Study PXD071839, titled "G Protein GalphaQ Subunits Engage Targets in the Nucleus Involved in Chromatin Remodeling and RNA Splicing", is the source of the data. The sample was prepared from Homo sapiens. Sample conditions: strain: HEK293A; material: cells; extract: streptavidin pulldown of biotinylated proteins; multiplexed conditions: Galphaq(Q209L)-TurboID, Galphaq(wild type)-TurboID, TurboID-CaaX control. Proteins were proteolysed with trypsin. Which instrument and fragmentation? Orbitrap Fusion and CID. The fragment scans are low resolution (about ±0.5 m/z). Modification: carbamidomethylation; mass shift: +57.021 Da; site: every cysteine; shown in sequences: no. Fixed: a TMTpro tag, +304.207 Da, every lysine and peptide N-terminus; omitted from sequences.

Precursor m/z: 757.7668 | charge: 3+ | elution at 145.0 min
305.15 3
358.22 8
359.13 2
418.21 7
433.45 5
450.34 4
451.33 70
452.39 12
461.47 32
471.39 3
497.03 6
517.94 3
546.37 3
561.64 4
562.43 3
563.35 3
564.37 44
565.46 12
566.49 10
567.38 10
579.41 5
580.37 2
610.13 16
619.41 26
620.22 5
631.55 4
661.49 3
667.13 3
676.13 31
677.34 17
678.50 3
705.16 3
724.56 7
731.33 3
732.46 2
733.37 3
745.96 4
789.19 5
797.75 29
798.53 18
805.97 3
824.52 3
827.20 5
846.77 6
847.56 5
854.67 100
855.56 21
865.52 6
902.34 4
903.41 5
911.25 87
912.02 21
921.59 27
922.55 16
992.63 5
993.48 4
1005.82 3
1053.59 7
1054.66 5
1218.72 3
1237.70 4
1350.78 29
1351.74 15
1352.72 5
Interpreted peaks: 451.33 [y1], 564.37 [y2], 824.52 [y4], 921.59 [y5], 461.47 [y5 2+], 517.94 [y6 2+], 418.21 [b1], 865.52 [b5], 1237.70 [b8], 619.41 [b8 2+], 1350.78 [b9], 676.13 [b9 2+], 797.75 [b11 2+], 854.67 [b12 2+], 911.25 [b13 2+], 546.37 [y2-H2O], 610.13 [b8-H2O 2+], 452.39 [y1 13C], 565.46 [y2 13C], 922.55 [y5 13C], 1351.74 [b9 13C]
Proposed sequence: ISCSIQEDLPFLLK [99%]
PTMs: only the fixed ones | Precursor mass error: -2.4 ppm | Explained intensity: 69% | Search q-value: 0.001 | Order not fixed by the main ion series: S2-I5, Q6-D8